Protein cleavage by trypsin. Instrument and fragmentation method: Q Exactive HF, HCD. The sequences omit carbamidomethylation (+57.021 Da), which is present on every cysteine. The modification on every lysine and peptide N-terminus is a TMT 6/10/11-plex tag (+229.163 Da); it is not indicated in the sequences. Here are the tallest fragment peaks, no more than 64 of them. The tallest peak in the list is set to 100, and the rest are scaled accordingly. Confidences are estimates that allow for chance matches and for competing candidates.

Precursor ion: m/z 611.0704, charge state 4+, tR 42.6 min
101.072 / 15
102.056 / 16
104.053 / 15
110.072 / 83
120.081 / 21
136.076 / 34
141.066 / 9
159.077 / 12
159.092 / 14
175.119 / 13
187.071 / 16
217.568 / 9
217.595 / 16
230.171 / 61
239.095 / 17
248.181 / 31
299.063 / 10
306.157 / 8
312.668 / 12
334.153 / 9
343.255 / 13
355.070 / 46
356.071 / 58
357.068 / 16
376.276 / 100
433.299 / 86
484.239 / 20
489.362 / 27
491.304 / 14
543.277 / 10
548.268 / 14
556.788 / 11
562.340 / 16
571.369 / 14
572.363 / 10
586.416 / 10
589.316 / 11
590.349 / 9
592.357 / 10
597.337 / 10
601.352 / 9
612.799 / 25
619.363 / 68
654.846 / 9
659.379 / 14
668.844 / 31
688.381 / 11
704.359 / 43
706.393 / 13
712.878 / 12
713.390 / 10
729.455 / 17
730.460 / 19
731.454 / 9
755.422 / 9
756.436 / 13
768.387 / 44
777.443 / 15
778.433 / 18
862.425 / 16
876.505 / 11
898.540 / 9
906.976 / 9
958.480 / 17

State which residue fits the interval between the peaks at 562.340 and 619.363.
They sit 57.023 apart, and that matches glycine (G) (residue mass 57.021).

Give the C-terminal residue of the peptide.
Lysine, i.e. K.

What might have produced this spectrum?
DSYYSIHQIAQMGVGEGK
ID confidence: confident, 99%

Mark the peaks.
101.072 imm. Q
102.056 imm. E
104.053 imm. M
110.072 imm. H
136.076 imm. Y
159.077 int GE-CO
187.071 int GE
230.171 whole tag
376.276 y1
433.299 y2
548.268 b7++
562.340 y3
601.352 y4-H2O
619.363 y4
668.844 b9++
704.359 b10++
768.387 b11++
862.425 b13++
958.480 b6